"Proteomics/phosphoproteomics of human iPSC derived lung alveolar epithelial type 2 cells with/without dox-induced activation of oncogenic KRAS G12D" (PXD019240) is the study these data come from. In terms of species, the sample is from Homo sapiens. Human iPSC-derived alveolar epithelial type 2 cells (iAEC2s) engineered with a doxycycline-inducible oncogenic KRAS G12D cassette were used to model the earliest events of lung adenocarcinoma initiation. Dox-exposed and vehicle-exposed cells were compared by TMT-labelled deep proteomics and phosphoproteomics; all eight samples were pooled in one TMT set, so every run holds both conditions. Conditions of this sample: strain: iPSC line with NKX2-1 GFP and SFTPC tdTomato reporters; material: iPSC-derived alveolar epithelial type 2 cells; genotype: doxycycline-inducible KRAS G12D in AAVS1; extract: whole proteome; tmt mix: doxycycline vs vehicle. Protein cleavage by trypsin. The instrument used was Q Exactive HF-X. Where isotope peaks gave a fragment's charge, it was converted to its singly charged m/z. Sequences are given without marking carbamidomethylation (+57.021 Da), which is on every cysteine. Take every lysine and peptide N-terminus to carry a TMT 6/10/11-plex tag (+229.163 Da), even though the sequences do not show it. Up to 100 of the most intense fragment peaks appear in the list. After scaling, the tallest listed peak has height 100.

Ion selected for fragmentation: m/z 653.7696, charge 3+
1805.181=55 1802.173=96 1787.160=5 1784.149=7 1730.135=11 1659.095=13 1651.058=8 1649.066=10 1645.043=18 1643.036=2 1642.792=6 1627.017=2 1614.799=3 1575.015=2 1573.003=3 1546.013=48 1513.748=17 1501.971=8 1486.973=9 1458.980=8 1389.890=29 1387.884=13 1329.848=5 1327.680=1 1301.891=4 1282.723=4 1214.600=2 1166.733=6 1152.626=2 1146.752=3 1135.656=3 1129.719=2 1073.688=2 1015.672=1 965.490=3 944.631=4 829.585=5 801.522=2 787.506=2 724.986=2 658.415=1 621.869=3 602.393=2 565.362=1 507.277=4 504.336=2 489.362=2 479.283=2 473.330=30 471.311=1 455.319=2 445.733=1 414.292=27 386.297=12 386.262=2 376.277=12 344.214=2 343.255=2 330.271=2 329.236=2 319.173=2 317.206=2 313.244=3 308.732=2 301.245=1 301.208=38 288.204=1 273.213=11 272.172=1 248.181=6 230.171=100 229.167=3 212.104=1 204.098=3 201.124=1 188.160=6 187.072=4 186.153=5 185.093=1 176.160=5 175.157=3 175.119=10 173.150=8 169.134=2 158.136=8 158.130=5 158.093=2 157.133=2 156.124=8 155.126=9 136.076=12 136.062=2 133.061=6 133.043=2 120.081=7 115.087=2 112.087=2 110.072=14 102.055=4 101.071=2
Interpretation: ALPFKNKPK [99%]
Mods: only the fixed ones
Monoisotopic mass: 1958.2852 Da
Backbone bonds with an ion: 8 of 8
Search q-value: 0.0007
Protein: Ribosome biogenesis protein BMS1 homolog (BMS1, Q14692)
Location: 1173-1181
Residues whose order the peaks leave open: none
Assignments:
mz,ion
376.277,y1
473.330,y2
944.631,y4
1301.891,y5
724.986,y6++
1546.013,y7
1659.095,y8
301.208,b1
414.292,b2
658.415,b4
1015.672,b5
1129.719,b6
565.362,b6++
1486.973,b7
455.319,y2-H2O
273.213,a1
386.297,a2
1458.980,a7
1073.688,internal-PFKNK
120.081,Imm-F
230.171,whole tag